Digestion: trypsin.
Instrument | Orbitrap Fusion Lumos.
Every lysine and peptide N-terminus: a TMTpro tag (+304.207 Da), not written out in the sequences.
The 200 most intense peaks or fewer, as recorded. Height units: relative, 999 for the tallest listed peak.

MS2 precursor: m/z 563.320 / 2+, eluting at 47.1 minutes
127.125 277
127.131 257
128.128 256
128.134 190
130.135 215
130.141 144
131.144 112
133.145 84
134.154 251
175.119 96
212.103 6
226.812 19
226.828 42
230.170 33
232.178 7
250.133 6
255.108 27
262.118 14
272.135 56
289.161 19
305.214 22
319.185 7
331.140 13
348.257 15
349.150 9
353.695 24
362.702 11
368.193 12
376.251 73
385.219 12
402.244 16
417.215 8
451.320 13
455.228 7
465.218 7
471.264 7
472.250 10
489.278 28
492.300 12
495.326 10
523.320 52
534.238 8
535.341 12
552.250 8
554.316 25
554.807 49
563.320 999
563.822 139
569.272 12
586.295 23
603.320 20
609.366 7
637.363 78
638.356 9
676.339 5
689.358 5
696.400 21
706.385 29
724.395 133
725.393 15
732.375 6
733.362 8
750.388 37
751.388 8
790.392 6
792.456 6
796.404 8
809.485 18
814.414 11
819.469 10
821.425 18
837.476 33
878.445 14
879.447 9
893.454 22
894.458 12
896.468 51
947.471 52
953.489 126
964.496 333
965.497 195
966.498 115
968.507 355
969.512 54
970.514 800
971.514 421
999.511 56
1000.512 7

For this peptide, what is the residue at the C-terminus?
Arginine (R).

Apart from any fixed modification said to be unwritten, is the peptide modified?
Nope.

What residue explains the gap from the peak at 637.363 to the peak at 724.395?
The peaks are 87.032 apart, matching serine (S) with residue mass 87.032.

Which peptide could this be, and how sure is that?
AFNSLNR
Confidence: very high

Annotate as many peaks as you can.
reporter ion 127.125
reporter ion 127.131
reporter ion 128.128
reporter ion 128.134
reporter ion 130.135
reporter ion 130.141
reporter ion 131.144
reporter ion 133.145
reporter ion 134.154
y1 175.119
y2-NH3 272.135
y2 289.161
tag ion 305.214
internal FNS-H2O 331.140
a1 348.257
internal FNS 349.150
b1 376.251
y3-NH3 385.219
y3 402.244
y4-H2O 471.264
y4-NH3 472.250
y4 489.278
a2 495.326
b2 523.320
precursor-H2O++ 554.316
precursor-NH3++ 554.807
precursor++ 563.320
precursor++ isotope 563.822
y5-NH3 586.295
y5 603.320
a3 609.366
b3 637.363
a4 696.400
b4-H2O 706.385
b4 724.395
b4 isotope 725.393
y6-H2O 732.375
y6-NH3 733.362
y6 750.388
y6 isotope 751.388
a5 809.485
b5-H2O 819.469
b5 837.476

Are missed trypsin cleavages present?
No missed sites.

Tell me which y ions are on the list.
y1, y2, y3, y4, y5 and y6.

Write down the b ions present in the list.
b1, b2, b3, b4 and b5.